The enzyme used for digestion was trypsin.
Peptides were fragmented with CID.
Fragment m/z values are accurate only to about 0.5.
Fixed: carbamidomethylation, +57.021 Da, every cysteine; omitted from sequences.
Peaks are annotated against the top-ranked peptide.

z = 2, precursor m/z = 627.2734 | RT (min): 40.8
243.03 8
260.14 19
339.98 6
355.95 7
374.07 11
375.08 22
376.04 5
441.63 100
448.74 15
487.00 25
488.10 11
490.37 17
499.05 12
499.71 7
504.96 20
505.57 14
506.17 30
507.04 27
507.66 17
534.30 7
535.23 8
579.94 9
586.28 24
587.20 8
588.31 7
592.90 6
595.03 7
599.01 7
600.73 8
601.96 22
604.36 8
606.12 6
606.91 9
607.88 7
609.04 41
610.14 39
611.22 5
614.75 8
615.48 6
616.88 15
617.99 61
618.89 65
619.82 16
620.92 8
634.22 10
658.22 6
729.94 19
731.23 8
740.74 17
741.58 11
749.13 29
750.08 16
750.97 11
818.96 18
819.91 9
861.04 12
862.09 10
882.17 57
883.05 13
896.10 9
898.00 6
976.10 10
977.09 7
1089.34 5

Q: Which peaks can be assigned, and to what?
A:
617.99 → precursor-H2O 2+
506.17 → y4
749.13 → y6
487.00 → b4-H2O
375.08 → y3
601.96 → b5-H2O
504.96 → b4
260.14 → y2
750.08 → y6 isotope
448.74 → y7 2+
861.04 → b7-H2O
488.10 → b4-H2O isotope
634.22 → y5
976.10 → b8-H2O
896.10 → y7
243.03 → y2-NH3
339.98 → b3-H2O
1089.34 → b9-H2O
376.04 → y3 isotope

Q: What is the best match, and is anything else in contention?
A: EDLM[Oxidation]DQMDLK [0.99]

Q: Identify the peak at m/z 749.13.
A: At m/z 749.13: y6, corresponding to the last 6 residues (DQMDLK), charge 1+.

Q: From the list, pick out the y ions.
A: y2, y3, y4, y5, y6 and y7.

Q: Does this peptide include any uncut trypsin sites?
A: Zero.